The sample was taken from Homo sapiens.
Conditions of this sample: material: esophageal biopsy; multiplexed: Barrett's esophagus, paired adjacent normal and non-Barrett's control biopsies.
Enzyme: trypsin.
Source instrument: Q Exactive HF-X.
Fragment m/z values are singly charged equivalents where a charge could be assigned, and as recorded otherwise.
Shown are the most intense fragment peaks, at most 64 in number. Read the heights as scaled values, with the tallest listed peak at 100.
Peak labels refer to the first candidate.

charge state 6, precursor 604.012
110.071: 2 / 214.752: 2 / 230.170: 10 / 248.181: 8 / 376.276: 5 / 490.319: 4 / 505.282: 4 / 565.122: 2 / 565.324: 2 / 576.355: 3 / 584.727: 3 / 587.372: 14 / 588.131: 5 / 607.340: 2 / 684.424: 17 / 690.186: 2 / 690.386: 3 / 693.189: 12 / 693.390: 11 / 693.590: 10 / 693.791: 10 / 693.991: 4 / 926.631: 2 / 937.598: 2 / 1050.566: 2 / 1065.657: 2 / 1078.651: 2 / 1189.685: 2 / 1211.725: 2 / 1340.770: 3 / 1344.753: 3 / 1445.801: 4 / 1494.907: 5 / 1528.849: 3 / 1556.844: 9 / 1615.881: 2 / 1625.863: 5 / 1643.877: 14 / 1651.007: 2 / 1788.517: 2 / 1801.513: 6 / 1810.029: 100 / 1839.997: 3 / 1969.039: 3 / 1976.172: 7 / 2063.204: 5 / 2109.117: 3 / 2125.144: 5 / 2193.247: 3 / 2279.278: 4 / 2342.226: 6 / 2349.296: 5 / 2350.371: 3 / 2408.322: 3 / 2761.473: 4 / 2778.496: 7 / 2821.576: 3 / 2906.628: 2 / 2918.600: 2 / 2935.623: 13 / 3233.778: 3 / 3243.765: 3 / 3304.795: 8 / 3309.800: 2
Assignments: 230.170 -> tag ion; 376.276 -> y1; 490.319 -> y2; 587.372 -> y3; 684.424 -> y4; 937.598 -> b4-17; 1065.657 -> b5-17; 1211.725 -> b6; 1340.770 -> b7; 1494.907 -> y9; 1528.849 -> a9; 1556.844 -> b9; 1615.881 -> a10; 1625.863 -> b10-18; 1643.877 -> b10; 1651.007 -> y10; 1810.029 -> parent(2+); 1839.997 -> b12; 1969.039 -> b13; 1976.172 -> y13; 2063.204 -> y14; 2125.144 -> b14; 2279.278 -> y16; 2408.322 -> y17; 2821.576 -> b18; 2918.600 -> b19-17; 2935.623 -> b19; 3233.778 -> y22; 3243.765 -> b22
Peptide call: (+229.16)-RPNK(+229.16)QEESESPVERPLK(+229.16)ENPPNK(+229.16) [very high]
PTMs: a TMT 6/10/11-plex tag on the N-terminus, a TMT 6/10/11-plex tag on K4, a TMT 6/10/11-plex tag on K17 and a TMT 6/10/11-plex tag on K23; Monoisotopic mass: 3618.0301 Da; Share of listed intensity explained: 63%; Cleavages seen: 13 of 22; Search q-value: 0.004; Organism: Homo sapiens; Precursor neutral mass: 3618.028 Da; Order not shown by the fragments: P2-E6, S8-E9, P11-V12, P15-E18